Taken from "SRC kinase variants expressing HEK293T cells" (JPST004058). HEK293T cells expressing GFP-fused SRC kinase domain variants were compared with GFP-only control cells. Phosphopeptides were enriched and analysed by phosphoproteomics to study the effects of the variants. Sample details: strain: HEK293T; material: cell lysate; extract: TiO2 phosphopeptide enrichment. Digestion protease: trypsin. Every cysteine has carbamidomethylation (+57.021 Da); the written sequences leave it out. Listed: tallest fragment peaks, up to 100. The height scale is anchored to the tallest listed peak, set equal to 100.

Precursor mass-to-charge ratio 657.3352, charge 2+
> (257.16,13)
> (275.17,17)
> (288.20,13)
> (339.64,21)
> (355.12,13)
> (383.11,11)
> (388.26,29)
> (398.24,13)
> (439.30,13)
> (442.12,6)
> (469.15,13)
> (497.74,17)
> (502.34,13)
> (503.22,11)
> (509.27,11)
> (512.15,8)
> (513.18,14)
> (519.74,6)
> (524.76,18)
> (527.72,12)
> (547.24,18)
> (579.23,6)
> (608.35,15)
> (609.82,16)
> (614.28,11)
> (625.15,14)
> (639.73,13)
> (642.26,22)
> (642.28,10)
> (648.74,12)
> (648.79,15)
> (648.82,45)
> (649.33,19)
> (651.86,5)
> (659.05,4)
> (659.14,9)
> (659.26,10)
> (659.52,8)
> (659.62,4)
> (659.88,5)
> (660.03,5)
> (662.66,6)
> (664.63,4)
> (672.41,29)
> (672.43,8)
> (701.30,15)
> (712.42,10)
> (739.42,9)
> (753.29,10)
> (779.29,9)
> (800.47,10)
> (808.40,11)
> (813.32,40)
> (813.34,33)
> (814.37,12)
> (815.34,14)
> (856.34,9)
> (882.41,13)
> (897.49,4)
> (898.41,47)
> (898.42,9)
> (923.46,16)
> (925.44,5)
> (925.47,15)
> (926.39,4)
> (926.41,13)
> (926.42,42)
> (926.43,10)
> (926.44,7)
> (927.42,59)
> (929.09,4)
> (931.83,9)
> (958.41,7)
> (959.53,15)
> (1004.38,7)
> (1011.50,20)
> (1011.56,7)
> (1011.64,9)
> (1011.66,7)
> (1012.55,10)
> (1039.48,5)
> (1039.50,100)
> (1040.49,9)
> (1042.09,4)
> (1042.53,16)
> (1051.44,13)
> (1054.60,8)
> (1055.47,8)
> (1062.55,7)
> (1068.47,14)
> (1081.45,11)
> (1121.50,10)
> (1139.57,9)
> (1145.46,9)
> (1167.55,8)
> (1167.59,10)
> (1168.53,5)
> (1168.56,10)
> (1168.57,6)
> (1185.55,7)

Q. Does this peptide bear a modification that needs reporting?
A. Yes, this peptide carries phosphorylation on Y1.

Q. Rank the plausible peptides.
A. Y(+79.97)RELGNIIQK [98%]

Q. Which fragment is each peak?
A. 257.16 = y2-H2O | 275.17 = y2 | 383.11 = b2-NH3 | 388.26 = y3 | 398.24 = internal-LGNI | 512.15 = b3-NH3 | 608.35 = precursor-H3PO4++ | 642.26 = b4 | 648.82 = precursor-NH3++ | 672.41 = y6 | 813.34 = b6 | 897.49 = y8-NH3 | 898.42 = a7 | 926.42 = b7 | 1011.50 = a8 | 1039.50 = b8 | 1167.55 = b9 | 1168.56 = b9 isotope

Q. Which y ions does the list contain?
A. y2, y3 and y6.

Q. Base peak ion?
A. The identity of the m/z 1039.50 peak is b8: the first 8 residues (YRELGNII), charge 1+.

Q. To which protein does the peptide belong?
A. Methionine aminopeptidase 1 (METAP1, P53582), residues 269 to 278.

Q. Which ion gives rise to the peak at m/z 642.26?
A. At m/z 642.26 the ion is b4, which denotes the first 4 residues (YREL), charge 1+.